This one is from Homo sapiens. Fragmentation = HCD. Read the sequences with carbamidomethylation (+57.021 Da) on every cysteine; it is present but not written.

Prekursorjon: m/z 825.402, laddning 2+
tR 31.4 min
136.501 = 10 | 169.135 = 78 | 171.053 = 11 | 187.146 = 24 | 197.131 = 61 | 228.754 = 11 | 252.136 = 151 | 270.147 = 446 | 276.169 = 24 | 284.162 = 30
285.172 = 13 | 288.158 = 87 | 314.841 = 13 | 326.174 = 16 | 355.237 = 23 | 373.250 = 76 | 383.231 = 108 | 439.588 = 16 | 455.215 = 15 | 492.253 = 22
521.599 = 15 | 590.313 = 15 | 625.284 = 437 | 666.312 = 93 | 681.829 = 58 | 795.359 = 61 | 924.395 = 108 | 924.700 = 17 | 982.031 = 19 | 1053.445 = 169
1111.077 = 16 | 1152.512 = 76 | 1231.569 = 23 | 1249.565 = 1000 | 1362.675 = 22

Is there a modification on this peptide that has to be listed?
No, nothing to report.

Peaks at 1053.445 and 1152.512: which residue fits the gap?
The match is valine (V): gap 99.067, residue mass 99.068.

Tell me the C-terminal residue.
Arginine, symbol R.

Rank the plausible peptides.
VSTLPVEEESSSETR (99%)

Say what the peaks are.
276.169 -> y2+ +TR, 666.312 -> y6+, 795.359 -> y7+ +E, 924.395 -> y8+ +E, 1053.445 -> y9+ +E, 1152.512 -> y10+ +V, 1249.565 -> y11+ +P, 625.284 -> y11++, 681.829 -> y12++ +L, 288.158 -> b3+ +VST, 270.147 -> b3-H2O+, 383.231 -> b4-H2O+, 169.135 -> int(PV-CO), 197.131 -> int(PV), 326.174 -> int(PVE), 455.215 -> int(PVEE)

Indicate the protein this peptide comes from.
General transcription factor II-I repeat domain-containing protein 2A (GTF2IRD2, Q86UP8), residues 6 to 20 (not unique: other genes encoding it, 1).

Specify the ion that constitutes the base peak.
The m/z 1249.565 peak is y11+, meaning the last 11 residues (PVEEESSSETR), charge 1+.

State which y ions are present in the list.
y2, y6, y7, y8, y9, y10, y11 and y12.